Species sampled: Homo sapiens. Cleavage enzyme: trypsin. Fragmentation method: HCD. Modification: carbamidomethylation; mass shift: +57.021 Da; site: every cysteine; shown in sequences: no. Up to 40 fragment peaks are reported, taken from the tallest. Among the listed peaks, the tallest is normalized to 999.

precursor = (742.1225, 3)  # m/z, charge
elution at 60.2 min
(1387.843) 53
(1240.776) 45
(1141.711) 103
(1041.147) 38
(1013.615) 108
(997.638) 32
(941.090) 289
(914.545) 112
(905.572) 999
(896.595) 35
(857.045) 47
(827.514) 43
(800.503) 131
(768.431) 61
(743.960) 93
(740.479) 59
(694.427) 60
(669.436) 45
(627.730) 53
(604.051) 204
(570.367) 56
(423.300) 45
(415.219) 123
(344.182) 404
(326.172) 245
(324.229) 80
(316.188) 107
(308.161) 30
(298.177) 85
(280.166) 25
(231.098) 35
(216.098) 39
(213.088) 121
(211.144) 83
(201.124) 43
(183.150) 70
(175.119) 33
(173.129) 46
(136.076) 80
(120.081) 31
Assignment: (ac)-TSLAPIIVFVKVSSPKVLQR
ID confidence: secure, 99%
Modifications: acetylation on the N-terminus | Chemical formula: C104H178N26O27 | Calculated monoisotopic mass: 2223.3355 Da | Mass error: +4.6 ppm | Measured neutral mass: 2223.346 Da | Residues whose order the peaks leave open: P15-Q19
Assigned peaks:
- Imm-F, 120.081
- int. SL-CO, 173.129
- y(1), 175.119
- int. PI-CO, 183.150
- int. SL, 201.124
- int. PI, 211.144
- b(2)-H2O, 213.088
- b(2), 231.098
- a(3), 316.188
- int. PII, 324.229
- b(3)-H2O, 326.172
- b(3), 344.182
- b(4), 415.219
- int. PIIV, 423.300
- int. PIIVF, 570.367
- y(17)^3, 627.730
- int. PIIVFV, 669.436
- y(12)^2, 694.427
- y(6), 740.479
- y(13)^2, 743.960
- y(14)^2, 800.503
- y(7), 827.514
- y(15)^2, 857.045
- y(16)^2, 905.572
- y(8), 914.545
- y(17)^2, 941.090
- y(18)^2, 997.638
- y(9), 1013.615
- y(19)^2, 1041.147
- y(10), 1141.711
- y(11), 1240.776
- y(12), 1387.843